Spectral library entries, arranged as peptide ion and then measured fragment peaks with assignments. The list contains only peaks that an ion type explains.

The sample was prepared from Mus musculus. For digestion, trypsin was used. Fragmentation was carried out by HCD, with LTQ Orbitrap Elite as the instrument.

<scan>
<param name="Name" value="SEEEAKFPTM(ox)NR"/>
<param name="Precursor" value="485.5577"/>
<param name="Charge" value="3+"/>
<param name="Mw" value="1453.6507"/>
<x>189.087 200.139 217.082 317.652 391.191 455.233 458.222 490.754 537.243 546.268 555.275 570.299 587.795 610.791 619.795 634.298 684.321 781.365</x>
<y>85 16 60 14 6 15 5 27 11 17 27 14 11 43 100 65 7 38</y>
<label>"a2" "int. AK" "b2" "y5++" "y6++" "y7++" "int. EEAK" "y8++" "y4" "y9-H2O++" "y9++" "y5-CH4SO" "y10-CH4SO++" "y10-H2O++" "y10++" "y5" "y11++" "y6"</label>
</scan>
Assignment confidence: 99%

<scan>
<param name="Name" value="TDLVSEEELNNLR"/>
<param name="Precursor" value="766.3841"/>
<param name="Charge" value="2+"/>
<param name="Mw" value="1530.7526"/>
<x>175.119 185.165 213.159 217.081 302.169 330.166 401.240 429.234 516.284 601.807 629.376 757.391 758.401 887.457 998.504 1016.497 1085.510 1103.530 1202.610</x>
<y>10 12 8 22 7 100 13 24 25 6 18 8 21 33 6 19 9 100 19</y>
<label>"y1" "int. LV-CO" "int. LV" "b2" "a3" "b3" "a4" "b4" "y4" "y10++" "y5" "precursor-H2O++" "y6" "y7" "y8-H2O" "b9" "y9-H2O" "y9" "y10"</label>
</scan>
Assignment confidence: 99%